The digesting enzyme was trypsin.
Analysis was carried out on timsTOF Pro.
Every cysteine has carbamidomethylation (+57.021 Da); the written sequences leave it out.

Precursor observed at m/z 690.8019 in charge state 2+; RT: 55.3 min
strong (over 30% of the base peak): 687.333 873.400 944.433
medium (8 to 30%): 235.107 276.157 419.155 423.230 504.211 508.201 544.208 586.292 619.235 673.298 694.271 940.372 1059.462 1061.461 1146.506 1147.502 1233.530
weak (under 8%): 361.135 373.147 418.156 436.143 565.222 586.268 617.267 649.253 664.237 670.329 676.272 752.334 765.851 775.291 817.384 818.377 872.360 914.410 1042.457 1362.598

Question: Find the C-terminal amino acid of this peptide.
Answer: Lysine, written K.

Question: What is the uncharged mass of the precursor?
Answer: The m/z less the proton mass (1.00728), all multiplied by 2, is 1379.589 Da.

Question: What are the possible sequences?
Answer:
- FSSDAGETYFEK (confidence 0.99)

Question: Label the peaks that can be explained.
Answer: 235.11 -> b2, 276.16 -> y2, 361.14 -> int. SSDA, 419.16 -> b4-H2O, 423.23 -> y3, 508.20 -> b5, 565.22 -> b6, 586.29 -> y4, 617.27 -> y11²⁺, 687.33 -> y5, 694.27 -> b7, 873.40 -> y7, 940.37 -> b9-H2O, 944.43 -> y8, 1042.46 -> y9-NH3, 1059.46 -> y9, 1146.51 -> y10, 1147.50 -> y10 M+1, 1233.53 -> y11

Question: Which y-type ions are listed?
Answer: y2, y3, y4, y5, y7, y8, y9, y10 and y11.

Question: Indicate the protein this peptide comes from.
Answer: Dolichyl-phosphate-mannose--protein mannosyltransferase 1 (ogm1, O13898), residues 726 to 737.

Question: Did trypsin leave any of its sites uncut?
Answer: There are none.